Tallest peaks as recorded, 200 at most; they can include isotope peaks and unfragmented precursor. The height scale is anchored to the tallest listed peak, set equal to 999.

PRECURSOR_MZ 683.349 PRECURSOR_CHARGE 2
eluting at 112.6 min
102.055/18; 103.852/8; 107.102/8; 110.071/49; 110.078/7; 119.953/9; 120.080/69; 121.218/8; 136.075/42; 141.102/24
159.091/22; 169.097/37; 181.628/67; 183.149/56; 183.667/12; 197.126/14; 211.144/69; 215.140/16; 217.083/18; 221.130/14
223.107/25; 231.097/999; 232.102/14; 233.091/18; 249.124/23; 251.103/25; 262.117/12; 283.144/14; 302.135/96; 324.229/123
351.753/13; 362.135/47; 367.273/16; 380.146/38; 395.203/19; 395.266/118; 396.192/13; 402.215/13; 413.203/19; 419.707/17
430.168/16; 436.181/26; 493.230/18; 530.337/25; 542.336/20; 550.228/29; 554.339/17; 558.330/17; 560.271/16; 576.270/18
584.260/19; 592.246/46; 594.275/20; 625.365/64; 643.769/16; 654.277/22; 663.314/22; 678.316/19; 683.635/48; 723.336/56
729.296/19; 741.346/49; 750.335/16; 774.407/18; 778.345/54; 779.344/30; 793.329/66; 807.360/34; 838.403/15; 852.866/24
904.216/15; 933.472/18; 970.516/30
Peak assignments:
* 231.097 = y2 +PD
* 302.135 = y3 +A
* 251.103 = b2 +YS
* 380.146 = b3 +E
* 493.230 = b4 +I
* 594.275 = b5 +T
* 741.346 = b6 +F
* 838.403 = b7 +P
* 233.091 = b2-H2O
* 362.135 = b3-H2O
* 576.270 = b5-H2O
* 723.336 = b6-H2O
* 933.472 = b8-H2O
* 223.107 = a2
* 141.102 = internal AP-CO
* 169.097 = internal AP
* 183.149 = internal PI-CO
* 211.144 = internal PI
* 215.140 = internal IT
* 217.083 = internal SE
* 221.130 = internal TF-CO
* 249.124 = internal TF
* 324.229 = internal PIL
* 395.266 = internal PILA
* 102.055 = Imm-E
* 120.080 = Imm-F
* 136.075 = Imm-Y
* 232.102 = y2 M+1
What it could be:
  YSEITFPILAPD 99%
Mods: none
Chemical formula: C65H96N12O20
Monoisotopic mass: 1364.6864 Da
Intensity explained: 66%
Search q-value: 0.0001
Order not shown by the fragments: Y1-S2, P11-D12

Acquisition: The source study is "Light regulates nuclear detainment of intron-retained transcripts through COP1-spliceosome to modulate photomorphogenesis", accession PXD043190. Material from Arabidopsis thaliana was analysed. Recorded for this sample: genotype: DCS1 overexpression (YFP tag); treatment: immunoprecipitation bait DCS1 (YFP tag). Protease used: trypsin. Mass spectrometer Orbitrap Fusion, fragmentation HCD.